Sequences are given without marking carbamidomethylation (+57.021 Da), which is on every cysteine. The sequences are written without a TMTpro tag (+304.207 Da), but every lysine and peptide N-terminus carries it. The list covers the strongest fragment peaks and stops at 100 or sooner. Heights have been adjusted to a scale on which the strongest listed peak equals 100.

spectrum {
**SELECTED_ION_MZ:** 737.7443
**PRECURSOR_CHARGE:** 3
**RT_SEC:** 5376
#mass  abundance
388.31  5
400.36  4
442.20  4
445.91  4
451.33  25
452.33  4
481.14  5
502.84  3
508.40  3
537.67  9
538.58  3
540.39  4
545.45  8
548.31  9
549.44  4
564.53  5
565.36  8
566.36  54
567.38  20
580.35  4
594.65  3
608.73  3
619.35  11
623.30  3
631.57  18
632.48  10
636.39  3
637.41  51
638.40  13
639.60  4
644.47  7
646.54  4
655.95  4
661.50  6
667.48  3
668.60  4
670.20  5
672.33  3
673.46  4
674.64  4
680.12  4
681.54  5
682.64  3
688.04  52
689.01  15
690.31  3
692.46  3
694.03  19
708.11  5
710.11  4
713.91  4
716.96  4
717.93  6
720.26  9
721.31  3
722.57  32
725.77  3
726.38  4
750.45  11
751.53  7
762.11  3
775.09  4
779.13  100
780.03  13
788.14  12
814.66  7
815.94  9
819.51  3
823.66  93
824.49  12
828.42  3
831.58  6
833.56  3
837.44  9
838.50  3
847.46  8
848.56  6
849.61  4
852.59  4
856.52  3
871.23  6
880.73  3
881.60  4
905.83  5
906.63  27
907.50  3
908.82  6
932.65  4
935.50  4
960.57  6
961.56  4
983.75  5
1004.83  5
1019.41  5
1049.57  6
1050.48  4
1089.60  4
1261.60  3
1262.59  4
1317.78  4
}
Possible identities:
* LDGAWLEGDLSLADK (confidence 0.99)
Mods: only the fixed ones
Formula: C87[13C]14H161N19[15N]4O31
Share of listed intensity explained: 58%
Order not shown by the fragments: L1-W5, G8-D9
Marked peaks: 451.33 -> y1 | 566.36 -> y2 | 637.41 -> y3 | 750.45 -> y4 | 837.44 -> y5 | 847.46 -> b5 | 960.57 -> b6 | 1089.60 -> b7 | 545.45 -> b7++ | 1261.60 -> b9 | 631.57 -> b9++ | 688.04 -> b10++ | 788.14 -> b12++ | 823.66 -> b13++ | 548.31 -> y2-H2O | 619.35 -> y3-H2O | 722.57 -> b11-H2O++ | 779.13 -> b12-H2O++ | 452.33 -> y1 13C | 549.44 -> y2-H2O 13C | 567.38 -> y2 13C | 638.40 -> y3 13C | 751.53 -> y4 13C | 838.50 -> y5 13C | 961.56 -> b6 13C

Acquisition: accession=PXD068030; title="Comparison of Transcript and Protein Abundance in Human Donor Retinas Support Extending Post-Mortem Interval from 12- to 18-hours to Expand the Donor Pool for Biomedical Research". This one is from Homo sapiens. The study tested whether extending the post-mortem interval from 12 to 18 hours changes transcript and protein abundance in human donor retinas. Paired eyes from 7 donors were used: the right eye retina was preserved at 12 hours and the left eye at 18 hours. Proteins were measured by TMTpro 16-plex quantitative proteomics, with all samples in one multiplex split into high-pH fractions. Experimental condition: material: retina (macular punch inferior to fovea); mixed in multiplex: post-mortem interval 12 h and 18 h, 7 donors; fraction: high pH fraction 27% acetonitrile. Proteins were proteolysed with trypsin. Acquisition: CID on Orbitrap Eclipse. Fragment m/z values are accurate only to about 0.5.